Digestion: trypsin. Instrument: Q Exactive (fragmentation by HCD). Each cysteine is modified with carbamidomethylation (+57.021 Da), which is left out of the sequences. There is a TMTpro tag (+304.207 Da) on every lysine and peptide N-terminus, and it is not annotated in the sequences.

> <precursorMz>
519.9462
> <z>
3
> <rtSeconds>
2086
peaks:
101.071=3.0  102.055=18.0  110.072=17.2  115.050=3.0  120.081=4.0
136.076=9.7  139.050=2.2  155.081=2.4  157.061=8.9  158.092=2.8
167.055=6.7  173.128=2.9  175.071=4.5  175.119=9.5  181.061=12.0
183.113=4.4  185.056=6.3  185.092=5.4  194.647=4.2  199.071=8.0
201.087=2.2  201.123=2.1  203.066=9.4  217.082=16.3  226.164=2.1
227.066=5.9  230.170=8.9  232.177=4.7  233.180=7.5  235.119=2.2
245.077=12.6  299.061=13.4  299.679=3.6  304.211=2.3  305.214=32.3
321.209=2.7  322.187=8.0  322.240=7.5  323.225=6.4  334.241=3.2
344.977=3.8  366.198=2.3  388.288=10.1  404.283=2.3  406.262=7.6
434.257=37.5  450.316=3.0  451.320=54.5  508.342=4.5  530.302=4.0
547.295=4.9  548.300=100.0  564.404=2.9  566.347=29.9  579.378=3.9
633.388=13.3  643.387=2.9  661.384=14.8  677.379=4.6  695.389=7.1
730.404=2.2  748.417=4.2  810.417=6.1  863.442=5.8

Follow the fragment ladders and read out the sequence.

Neutral precursor mass: 1556.817 Da, from m/z 519.9462 at charge 3+.

With water plus a proton (19.018) as the starting point, the y ladder from the C-terminus reads:
y1 451.320: +432.302 = K(+304.21)
y2 566.347: +115.027 = D
y3 695.389: +129.042 = E
y4 810.417: +115.028 = D
MH+ - last y ion: 747.41 = unidentified residues

b series, N-terminal residue first, counted from a proton (1.007):
b1 434.257: +433.250 = E with the terminal +304.21
b2 548.300: +114.043 = N
b3 661.384: +113.084 = L/I
b4 748.417: +87.033 = S
b5 863.442: +115.025 = D
Spacing between the final b ion and MH+ minus water: 676.37 = unidentified residues

ENLSDEDK is the matched peptide, and its calculated mass is 1556.818 Da. The masses do not tell L from I, so that choice is not read from the ladders.

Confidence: 99%
Peak assignments: 102.055 -> imm. E, 173.128 -> LS-CO internal, 175.071 -> SD-CO internal, 183.113 -> LS-H2O internal, 185.056 -> SD-H2O internal, 201.123 -> LS internal, 203.066 -> SD internal, 217.082 -> DE-CO internal, 226.164 -> y1++, 227.066 -> DE-H2O internal, 245.077 -> DE internal, 305.214 -> intact tag, 406.262 -> a1, 434.257 -> b1, 451.320 -> y1, 548.300 -> b2, 566.347 -> y2, 633.388 -> a3, 661.384 -> b3, 677.379 -> y3-H2O, 695.389 -> y3, 730.404 -> b4-H2O, 748.417 -> b4, 810.417 -> y4, 863.442 -> b5